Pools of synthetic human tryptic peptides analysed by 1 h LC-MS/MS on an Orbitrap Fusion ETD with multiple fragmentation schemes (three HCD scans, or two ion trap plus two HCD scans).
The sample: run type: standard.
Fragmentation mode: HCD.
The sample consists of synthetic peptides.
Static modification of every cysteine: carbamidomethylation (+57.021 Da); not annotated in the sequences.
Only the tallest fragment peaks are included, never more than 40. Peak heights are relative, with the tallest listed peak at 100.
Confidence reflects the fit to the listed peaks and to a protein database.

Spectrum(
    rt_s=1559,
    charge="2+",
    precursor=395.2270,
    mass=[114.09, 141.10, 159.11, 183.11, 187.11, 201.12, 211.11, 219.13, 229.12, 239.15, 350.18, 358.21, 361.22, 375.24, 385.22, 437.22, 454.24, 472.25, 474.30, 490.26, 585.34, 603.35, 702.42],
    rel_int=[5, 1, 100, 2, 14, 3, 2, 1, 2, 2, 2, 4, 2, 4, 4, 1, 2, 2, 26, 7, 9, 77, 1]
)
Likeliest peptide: SVEVRSL
Reliability: 99%
Formula: C33H60N10O12
Calculated mass: 788.4392 Da
Error: +0.3 ppm
Cleavages seen: 5 of 6
Observed mass: 788.439 Da
Residues whose order the peaks leave open: S6-L7
Fragment ions:
114.09: y1-H2O
159.11: a2
187.11: b2
201.12: y2-H2O
211.11: internal VE-H2O
219.13: y2
229.12: internal VE
358.21: y3-NH3
375.24: y3
385.22: internal EVR
472.25: internal EVRS
474.30: y4
585.34: y5-H2O
603.35: y5
702.42: y6